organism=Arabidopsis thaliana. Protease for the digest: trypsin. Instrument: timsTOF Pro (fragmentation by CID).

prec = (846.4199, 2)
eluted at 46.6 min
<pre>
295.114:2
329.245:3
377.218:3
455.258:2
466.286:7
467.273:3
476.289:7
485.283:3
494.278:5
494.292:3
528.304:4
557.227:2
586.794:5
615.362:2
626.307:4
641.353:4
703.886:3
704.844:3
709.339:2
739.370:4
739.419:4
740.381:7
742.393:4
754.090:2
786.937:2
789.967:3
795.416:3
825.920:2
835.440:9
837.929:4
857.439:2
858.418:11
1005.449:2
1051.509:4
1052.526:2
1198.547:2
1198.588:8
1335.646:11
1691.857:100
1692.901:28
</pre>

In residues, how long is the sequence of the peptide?
The peptide is 15 residues long.

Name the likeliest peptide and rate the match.
- TIAAHFTDPFDVTTR [99%]

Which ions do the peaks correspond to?
377.218 -> y3; 466.286 -> a5; 476.289 -> y4; 494.278 -> b5; 641.353 -> b6; 739.370 -> y13^2; 742.393 -> b7; 835.440 -> y7; 837.929 -> precursor-NH3^2; 1051.509 -> y9; 1198.588 -> y10; 1335.646 -> y11; 1691.857 -> precursor